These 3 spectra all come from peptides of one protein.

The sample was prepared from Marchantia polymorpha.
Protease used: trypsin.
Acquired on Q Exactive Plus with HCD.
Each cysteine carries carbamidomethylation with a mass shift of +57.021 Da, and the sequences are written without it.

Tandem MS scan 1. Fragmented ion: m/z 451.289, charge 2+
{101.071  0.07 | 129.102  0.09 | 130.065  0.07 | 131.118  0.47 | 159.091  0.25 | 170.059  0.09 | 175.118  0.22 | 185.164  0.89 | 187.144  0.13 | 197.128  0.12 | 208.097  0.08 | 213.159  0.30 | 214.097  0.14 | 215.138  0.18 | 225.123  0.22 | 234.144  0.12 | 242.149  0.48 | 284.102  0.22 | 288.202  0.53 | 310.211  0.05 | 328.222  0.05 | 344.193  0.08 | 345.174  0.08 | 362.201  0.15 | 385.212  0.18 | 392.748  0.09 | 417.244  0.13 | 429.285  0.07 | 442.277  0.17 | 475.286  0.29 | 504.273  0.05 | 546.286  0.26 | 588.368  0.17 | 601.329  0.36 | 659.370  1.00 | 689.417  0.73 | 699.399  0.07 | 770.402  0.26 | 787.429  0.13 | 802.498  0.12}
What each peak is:
185.164 → a2
689.417 → y6
213.159 → b2
475.286 → y4
588.368 → y5
362.201 → y3
802.498 → y7
234.144 → y2
129.102 → y1-H2O
392.748 → y7-H2O 2+
345.174 → y3-NH3
344.193 → y3-H2O
101.071 → imm Q
328.222 → LTL internal
310.211 → LTL-H2O internal
Match: VLTLLQSK
Conf.: near certain, 99%

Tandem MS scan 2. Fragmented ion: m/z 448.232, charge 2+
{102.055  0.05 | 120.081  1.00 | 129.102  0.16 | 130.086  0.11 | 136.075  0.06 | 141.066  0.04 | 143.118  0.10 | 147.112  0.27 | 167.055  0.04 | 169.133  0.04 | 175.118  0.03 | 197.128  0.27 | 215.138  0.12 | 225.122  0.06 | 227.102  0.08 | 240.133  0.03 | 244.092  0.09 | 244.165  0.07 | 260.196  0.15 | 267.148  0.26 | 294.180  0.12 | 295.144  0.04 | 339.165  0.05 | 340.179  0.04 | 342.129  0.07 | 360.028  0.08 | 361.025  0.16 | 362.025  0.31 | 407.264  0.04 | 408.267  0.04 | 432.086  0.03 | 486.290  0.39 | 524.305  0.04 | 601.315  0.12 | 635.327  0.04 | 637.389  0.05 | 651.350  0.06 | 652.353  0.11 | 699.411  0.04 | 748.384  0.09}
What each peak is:
120.081 → imm F
486.290 → y4
147.112 → y1
267.148 → a2
129.102 → y1-H2O
260.196 → y2
601.315 → y5
130.086 → y1-NH3
748.384 → y6
227.102 → PE internal
342.129 → DPE internal
102.055 → imm E
295.144 → b2
Match: FFDPEIK
Conf.: near certain, 99%

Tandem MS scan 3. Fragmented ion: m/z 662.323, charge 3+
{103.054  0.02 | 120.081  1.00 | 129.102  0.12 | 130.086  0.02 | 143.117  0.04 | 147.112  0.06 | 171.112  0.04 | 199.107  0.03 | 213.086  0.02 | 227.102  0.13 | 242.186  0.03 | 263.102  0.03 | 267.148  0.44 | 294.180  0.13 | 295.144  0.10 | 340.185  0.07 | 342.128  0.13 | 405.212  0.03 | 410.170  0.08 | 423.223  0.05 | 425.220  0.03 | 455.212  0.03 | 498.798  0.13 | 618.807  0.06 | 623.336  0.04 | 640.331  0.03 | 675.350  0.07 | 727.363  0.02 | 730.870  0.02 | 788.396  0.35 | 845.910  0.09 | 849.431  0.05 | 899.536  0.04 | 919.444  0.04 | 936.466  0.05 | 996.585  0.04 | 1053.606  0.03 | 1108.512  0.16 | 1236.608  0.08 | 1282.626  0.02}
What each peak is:
120.081 → imm F
267.148 → a2
788.396 → y14 2+
1108.512 → y10
342.128 → DPE internal
227.102 → PE internal
294.180 → y2
129.102 → y1-H2O
295.144 → b2
845.910 → y15 2+
1236.608 → y11
410.170 → b3
340.185 → PEI internal
675.350 → y12 2+
147.112 → y1
618.807 → y11 2+
936.466 → y8
849.431 → y7
423.223 → y3
919.444 → y16 2+
623.336 → y5
405.212 → y3-H2O
425.220 → y7 2+
242.186 → IK internal
455.212 → DPEI internal
640.331 → PEIKGD internal
263.102 → FD internal
199.107 → PE-CO internal
130.086 → y1-NH3
213.086 → DP internal
730.870 → y13-H2O 2+
Match: FFDPEIKGDSPETVEFK
Conf.: near certain, 99%

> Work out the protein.
NADH:ubiquinone oxidoreductase intermediate-associated protein 30 domain-containing protein (AXG93_3658s1030, A0A176VM39).

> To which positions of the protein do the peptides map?
VLTLLQSK (142-149), FFDPEIK (222-228), FFDPEIKGDSPETVEFK (222-238).

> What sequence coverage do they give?
covered=25; length=601 residues; coverage=4%